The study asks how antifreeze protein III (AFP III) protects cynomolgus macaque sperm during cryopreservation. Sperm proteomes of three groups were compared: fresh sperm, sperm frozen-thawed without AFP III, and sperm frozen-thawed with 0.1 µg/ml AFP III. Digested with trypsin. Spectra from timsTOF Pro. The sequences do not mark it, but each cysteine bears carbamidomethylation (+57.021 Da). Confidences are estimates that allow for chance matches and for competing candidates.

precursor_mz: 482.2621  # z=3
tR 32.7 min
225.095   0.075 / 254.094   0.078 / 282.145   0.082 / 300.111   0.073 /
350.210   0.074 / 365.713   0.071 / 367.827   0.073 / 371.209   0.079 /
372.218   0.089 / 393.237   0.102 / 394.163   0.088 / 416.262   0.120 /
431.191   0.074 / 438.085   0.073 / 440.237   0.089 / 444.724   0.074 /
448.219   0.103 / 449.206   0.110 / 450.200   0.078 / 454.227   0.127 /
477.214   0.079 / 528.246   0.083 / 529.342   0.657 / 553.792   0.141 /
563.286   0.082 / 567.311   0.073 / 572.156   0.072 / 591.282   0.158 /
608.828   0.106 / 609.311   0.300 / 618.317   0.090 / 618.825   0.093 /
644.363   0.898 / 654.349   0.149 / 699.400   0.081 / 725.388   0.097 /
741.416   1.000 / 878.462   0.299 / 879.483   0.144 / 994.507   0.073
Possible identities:
  LPQLDHPN(deam)LIQR	0.98
Modified residues: deamidation on N8; Calculated monoisotopic mass: 1443.7834 Da; Error: -13.1 ppm; Share of listed intensity explained: 63%; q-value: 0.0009; Observed mass: 1443.764 Da
Fragment matches:
225.095   0.075 [unknown] / 254.094   0.078 [unknown] / 282.145   0.082 [unknown] / 300.111   0.073 [unknown] /
350.210   0.074 [unknown] / 365.713   0.071 [unknown] / 367.827   0.073 [unknown] / 371.209   0.079 [y6++] /
372.218   0.089 [unknown] / 393.237   0.102 [unknown] / 394.163   0.088 [unknown] / 416.262   0.120 [y3] /
431.191   0.074 [unknown] / 438.085   0.073 [unknown] / 440.237   0.089 [unknown] / 444.724   0.074 [unknown] /
448.219   0.103 [unknown] / 449.206   0.110 [unknown] / 450.200   0.078 [unknown] / 454.227   0.127 [internal PQLD] /
477.214   0.079 [unknown] / 528.246   0.083 [unknown] / 529.342   0.657 [y4] / 553.792   0.141 [y9++] /
563.286   0.082 [b10-NH3++] / 567.311   0.073 [b5] / 572.156   0.072 [unknown] / 591.282   0.158 [internal PQLDH] /
608.828   0.106 [y10-H2O++] / 609.311   0.300 [y10-NH3++] / 618.317   0.090 [unknown] / 618.825   0.093 [unknown] /
644.363   0.898 [y5] / 654.349   0.149 [unknown] / 699.400   0.081 [unknown] / 725.388   0.097 [unknown] /
741.416   1.000 [y6] / 878.462   0.299 [y7] / 879.483   0.144 [unknown] / 994.507   0.073 [unknown]